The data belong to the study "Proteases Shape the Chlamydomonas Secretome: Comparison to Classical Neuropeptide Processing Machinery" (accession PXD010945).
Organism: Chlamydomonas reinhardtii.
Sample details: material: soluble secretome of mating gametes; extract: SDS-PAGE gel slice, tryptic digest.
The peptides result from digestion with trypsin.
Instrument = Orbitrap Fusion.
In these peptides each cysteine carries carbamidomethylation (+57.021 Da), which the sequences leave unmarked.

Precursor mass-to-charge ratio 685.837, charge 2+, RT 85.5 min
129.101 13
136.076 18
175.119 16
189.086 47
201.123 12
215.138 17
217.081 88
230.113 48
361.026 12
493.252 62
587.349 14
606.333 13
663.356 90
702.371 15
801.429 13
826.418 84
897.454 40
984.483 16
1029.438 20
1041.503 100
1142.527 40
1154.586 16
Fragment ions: Y immonium (136.076), y1+ (175.119), a2+ (189.086), b2+ (217.081), y4+ (493.252), y5+ (606.333), y6+ (663.356), y7+ (826.418), y8+ (897.454), y9+ (984.483), y10+ (1041.503), y11+ (1154.586)
Sequence: SELGSAYGIGFNR, 99%
Modifications: none; Intensity explained: 74%; Bonds covered: 9 of 12; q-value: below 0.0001; Protein's organism: Chlamydomonas reinhardtii; Stretches of unproven order: S1-E2, G10-N12